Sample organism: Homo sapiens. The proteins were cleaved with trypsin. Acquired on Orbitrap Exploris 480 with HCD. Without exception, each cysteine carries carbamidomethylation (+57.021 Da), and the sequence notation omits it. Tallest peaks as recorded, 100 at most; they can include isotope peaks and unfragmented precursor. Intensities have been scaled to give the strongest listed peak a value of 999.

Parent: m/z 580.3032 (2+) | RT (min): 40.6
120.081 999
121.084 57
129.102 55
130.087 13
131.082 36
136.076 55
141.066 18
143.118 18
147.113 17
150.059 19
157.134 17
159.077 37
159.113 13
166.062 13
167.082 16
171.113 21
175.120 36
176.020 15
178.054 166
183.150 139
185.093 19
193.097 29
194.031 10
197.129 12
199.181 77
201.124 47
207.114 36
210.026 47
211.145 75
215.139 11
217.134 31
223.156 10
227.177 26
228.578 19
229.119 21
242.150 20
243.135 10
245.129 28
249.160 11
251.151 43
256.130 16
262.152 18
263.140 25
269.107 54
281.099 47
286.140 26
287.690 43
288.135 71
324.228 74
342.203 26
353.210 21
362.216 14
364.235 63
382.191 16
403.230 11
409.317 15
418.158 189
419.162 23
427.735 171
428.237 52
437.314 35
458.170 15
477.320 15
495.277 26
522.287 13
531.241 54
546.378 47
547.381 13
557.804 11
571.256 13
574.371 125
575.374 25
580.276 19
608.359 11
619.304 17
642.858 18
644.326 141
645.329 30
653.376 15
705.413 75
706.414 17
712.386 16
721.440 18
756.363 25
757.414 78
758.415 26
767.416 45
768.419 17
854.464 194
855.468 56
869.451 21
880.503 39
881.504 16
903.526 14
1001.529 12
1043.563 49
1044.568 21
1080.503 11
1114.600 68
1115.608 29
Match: ASFPILLHMM
Probability: 0.99
Precursor mass error: -1.0 ppm | Intensity explained: 68% | Bond coverage: 8 of 9 | Organism: Homo sapiens
Matched peaks:
m/z 120.081: imm(F)
m/z 121.084: imm(F) iso1
m/z 131.082: a2
m/z 141.066: b2-H2O
m/z 150.059: y1
m/z 159.077: b2
m/z 183.150: int. PI-CO
m/z 199.181: int. IL-CO
m/z 211.145: int. PI
m/z 217.134: int. FP-CO
m/z 223.156: int. LH-CO
m/z 227.177: int. IL
m/z 245.129: int. FP
m/z 251.151: int. LH
m/z 269.107: int. HM
m/z 281.099: y2
m/z 288.135: b3-H2O
m/z 324.228: int. PIL
m/z 364.235: int. LLH
m/z 382.191: int. LHM
m/z 418.158: y3
m/z 419.162: y3 iso1
m/z 427.735: y7++
m/z 428.237: y7++ iso1
m/z 437.314: int. PILL
m/z 477.320: int. ILLH
m/z 495.277: int. LLHM
m/z 531.241: y4
m/z 574.371: int. PILLH
m/z 575.374: int. PILLH iso1
m/z 644.326: y5
m/z 645.329: y5 iso1
m/z 705.413: int. PILLHM
m/z 706.414: int. PILLHM iso1
m/z 757.414: y6
m/z 758.415: y6 iso1
m/z 854.464: y7
m/z 855.468: y7 iso1
m/z 1001.529: y8